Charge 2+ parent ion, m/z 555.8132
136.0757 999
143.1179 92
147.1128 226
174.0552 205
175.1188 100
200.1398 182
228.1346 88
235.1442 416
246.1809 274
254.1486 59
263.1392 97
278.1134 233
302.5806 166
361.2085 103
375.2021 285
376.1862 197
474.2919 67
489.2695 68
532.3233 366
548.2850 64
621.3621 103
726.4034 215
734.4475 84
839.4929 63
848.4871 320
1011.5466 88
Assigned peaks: 147.1128 y(1), 246.1809 y(2), 361.2085 y(3), 474.2919 y(4), 621.3621 y(5), 734.4475 y(6), 848.4871 y(7), 1011.5466 y(8), 263.1392 b(2), 235.1442 a(2), 200.1398 internal NL-CO, 228.1346 internal NL, 278.1134 internal YN, 375.2021 internal NLF, 376.1862 internal FLD, 489.2695 internal LFLD, 136.0757 imm Y
Putative IDs: {"VYNLFLDVK": "99%"}
Modifications: none
Chemical formula: C54H83N11O14
Monoisotopic mass: 1109.6121 Da
Error: -0.2 ppm
Explained intensity: 74%
Cleavages seen: 8 of 8
Protein: RuvB-like helicase (KK1_020446, A0A151UA79)
Taxon: Cajanus cajan
Residues whose order the peaks leave open: none

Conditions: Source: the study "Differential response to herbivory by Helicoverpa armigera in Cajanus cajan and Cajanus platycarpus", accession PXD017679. The material is from Cajanus cajan. Enzyme: trypsin. The instrument in this experiment was Q Exactive HF.